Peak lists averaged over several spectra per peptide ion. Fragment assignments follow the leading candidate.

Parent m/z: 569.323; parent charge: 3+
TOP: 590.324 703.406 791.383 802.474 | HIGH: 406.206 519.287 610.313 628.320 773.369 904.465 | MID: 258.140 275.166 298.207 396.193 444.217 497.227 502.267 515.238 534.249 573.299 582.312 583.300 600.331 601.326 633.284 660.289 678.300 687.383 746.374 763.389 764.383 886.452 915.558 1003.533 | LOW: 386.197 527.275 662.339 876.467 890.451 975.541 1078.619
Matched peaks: 703.406 [y6], 590.324 [y5], 791.383 [b7], 802.474 [y7], 628.320 [b6], 904.465 [b8], 519.287 [y4], 610.313 [b6-H2O], 773.369 [b7-H2O], 406.206 [y3], 915.558 [y8], 1003.533 [b9], 763.389 [a7], 515.238 [b5], 886.452 [b8-H2O], 497.227 [b5-H2O], 600.331 [a6], 258.140 [b2], 275.166 [y2], 298.207 [internal-IAL], 444.217 [internal-ALMQ], 573.299 [y5-NH3], 601.326 [a6 isotope], 764.383 [a7 isotope], 502.267 [b9 2+], 396.193 [b7 2+], 386.197 [internal-KDAA], 876.467 [a8], 975.541 [a9], 1078.619 [y9]
First choice: EKDAAIYLVIALMQK
Chance of being right: 99%
Other possibilities: none
Formula: C78H132N18O22S
Cleavages seen: 10 of 14

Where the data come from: Material from Zea mays was analysed. Fragmentation by CID.